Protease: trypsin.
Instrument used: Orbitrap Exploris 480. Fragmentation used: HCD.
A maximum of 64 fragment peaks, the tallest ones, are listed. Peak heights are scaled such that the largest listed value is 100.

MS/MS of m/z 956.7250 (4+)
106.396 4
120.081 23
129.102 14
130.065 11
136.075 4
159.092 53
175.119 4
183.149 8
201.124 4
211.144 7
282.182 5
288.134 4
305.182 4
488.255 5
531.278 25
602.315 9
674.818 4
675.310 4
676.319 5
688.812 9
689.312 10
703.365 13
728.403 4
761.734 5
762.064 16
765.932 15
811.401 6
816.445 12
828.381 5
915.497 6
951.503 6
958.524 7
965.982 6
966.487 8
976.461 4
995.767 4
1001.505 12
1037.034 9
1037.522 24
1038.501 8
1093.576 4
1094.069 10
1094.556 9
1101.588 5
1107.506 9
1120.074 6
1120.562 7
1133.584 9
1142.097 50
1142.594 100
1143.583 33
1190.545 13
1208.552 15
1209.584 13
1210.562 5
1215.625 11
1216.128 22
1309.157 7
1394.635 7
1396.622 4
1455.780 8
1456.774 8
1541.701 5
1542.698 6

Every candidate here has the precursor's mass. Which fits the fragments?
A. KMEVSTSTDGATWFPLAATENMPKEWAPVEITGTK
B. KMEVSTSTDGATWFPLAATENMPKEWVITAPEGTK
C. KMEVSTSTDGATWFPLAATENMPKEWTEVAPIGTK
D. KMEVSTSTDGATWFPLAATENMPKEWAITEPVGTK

B, sequence KMEVSTSTDGATWFPLAATENMPKEWVITAPEGTK.

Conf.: 99%
Peak labels: 305.182 y3 | 531.278 y5 | 602.315 y6 | 703.365 y7 | 816.445 y8 | 1101.588 y10 | 1455.780 y13 | 728.403 y13++ | 965.982 y17++ | 1001.505 y18++ | 1037.034 y19++ | 1093.576 y20++ | 1142.097 y21++ | 761.734 y21+++ | 1215.625 y22++ | 488.255 b4 | 1107.506 b11 | 1208.552 b12 | 1394.635 b13 | 1541.701 b14 | 129.102 y1-H2O | 1133.584 y21-NH3++ | 1190.545 b12-H2O | 688.812 b13-H2O++ | 689.312 b13-NH3++ | 183.149 int. PL-CO | 211.144 int. PL | 282.182 int. PLA | 288.134 int. TW | 120.081 imm F | 159.092 imm W | 966.487 y17++ 13C | 1142.594 y21++ 13C | 1216.128 y22++ 13C | 1456.774 y13 13C | 1542.698 b14 13C